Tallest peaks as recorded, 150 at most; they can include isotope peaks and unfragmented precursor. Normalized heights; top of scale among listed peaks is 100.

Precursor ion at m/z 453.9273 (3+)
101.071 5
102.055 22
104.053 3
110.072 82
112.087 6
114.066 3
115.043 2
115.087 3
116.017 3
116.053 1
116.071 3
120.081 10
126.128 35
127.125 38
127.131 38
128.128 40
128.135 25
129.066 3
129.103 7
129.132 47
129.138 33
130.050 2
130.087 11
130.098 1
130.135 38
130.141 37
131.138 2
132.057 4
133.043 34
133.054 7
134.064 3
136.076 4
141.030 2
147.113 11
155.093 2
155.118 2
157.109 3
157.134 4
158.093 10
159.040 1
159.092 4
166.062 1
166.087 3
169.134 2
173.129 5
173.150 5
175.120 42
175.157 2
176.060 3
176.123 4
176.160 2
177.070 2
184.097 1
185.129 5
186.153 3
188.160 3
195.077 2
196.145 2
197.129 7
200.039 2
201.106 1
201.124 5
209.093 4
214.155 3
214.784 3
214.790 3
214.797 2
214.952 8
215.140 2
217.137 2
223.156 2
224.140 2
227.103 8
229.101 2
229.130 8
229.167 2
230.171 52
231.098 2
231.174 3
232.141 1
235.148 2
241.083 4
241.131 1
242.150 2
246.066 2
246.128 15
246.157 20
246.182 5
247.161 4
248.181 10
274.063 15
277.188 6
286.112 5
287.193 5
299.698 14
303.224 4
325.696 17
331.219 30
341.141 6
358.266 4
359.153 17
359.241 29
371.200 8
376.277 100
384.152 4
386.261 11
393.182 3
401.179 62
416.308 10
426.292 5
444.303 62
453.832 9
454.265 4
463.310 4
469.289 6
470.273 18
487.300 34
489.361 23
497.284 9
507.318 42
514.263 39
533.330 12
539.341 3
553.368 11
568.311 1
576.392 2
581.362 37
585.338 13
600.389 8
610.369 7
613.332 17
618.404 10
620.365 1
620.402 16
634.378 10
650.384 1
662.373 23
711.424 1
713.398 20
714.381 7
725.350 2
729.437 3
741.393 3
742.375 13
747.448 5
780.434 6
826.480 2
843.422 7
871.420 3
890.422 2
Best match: REDLVEEIK(tmt)
Probability correct: 0.99
Modifications: a TMT 6/10/11-plex tag on K9
Formula: C56[13C]4H103N14[15N]O20
Monoisotopic mass: 1358.7608 Da
Precursor error: -0.6 ppm
Bond coverage: 6 of 8
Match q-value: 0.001
Species: Homo sapiens
Peak assignments:
- imm E, 102.06
- imm R-NH3, 112.09
- reporter ion, 126.13
- reporter ion, 127.13
- reporter ion, 127.13
- reporter ion, 128.13
- reporter ion, 128.14
- reporter ion, 129.13
- reporter ion, 129.14
- reporter ion, 130.14
- reporter ion, 130.14
- reporter ion, 131.14
- cleaved tag, 230.17
- cleaved tag iso1, 231.17
- y1-H2O, 358.27
- y1, 376.28
- b3-NH3, 384.15
- b3, 401.18
- y2, 489.36
- b4, 514.26
- a5, 585.34
- y3-H2O, 600.39
- b5, 613.33
- y3, 618.40
- a6, 714.38
- b6-NH3, 725.35
- y4-H2O, 729.44
- b6, 742.38
- y4, 747.45
- a7, 843.42
- b7, 871.42

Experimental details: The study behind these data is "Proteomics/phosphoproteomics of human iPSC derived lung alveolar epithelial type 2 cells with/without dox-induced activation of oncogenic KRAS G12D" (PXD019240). Sample origin: Homo sapiens. The sample: strain: iPSC line with NKX2-1 GFP and SFTPC tdTomato reporters; material: iPSC-derived alveolar epithelial type 2 cells; genotype: doxycycline-inducible KRAS G12D in AAVS1; extract: whole proteome; tmt mix: doxycycline vs vehicle. The proteins underwent trypsin digestion. Tandem mass spectra were obtained on Q Exactive HF-X. The software merged each recognised isotope cluster into one peak at charge 1.